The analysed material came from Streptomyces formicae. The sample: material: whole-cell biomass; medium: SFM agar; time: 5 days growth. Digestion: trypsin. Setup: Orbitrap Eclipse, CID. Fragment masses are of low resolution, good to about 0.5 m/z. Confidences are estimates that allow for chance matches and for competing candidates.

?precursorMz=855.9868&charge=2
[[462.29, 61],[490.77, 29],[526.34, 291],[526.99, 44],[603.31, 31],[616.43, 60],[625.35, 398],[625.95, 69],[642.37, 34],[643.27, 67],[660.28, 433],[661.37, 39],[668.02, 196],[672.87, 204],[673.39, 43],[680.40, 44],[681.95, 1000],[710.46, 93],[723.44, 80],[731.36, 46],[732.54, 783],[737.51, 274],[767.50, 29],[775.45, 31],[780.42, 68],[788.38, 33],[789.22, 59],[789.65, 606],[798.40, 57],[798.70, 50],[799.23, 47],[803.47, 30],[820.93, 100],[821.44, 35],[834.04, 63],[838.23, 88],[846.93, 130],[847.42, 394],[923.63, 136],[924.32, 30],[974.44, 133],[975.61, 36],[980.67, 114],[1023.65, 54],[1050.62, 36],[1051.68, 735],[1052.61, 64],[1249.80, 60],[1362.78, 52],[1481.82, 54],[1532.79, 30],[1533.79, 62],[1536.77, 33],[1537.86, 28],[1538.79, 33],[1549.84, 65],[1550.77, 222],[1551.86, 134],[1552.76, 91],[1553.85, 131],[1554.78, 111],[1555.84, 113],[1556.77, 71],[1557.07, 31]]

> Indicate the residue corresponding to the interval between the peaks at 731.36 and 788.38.
The residue matching the gap of 57.02 is glycine (G), residue mass 57.02.

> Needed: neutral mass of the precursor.
1709.959 Da, from (m/z − 1.00728) × 2.

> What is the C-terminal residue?
D = aspartate.

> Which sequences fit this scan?
[TMTpro]-K[TMTpro]WGAPTITND
Match probability: 0.99
Could also be: none

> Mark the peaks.
681.95 = b7++ | 732.54 = b8++ | 1051.68 = b4 | 789.65 = b9++ | 660.28 = y6 | 625.35 = b6++ | 847.42 = p-H2O++ | 737.51 = b1 | 923.63 = b2 | 974.44 = y9 | 980.67 = b3 | 643.27 = y6-NH3 | 1052.61 = b4 iso1 | 462.29 = y4 | 1249.80 = b6 | 1023.65 = a4 | 1362.78 = b7 | 731.36 = y7 | 661.37 = y6 iso1 | 975.61 = y9 iso1 | 642.37 = y6-H2O | 788.38 = y8

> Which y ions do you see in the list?
y4, y6, y7, y8 and y9.

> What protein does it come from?
Chaperonin GroEL (groL, A0ABY3WTB7), residues 42 to 51 (other genes whose proteins hold it: 1).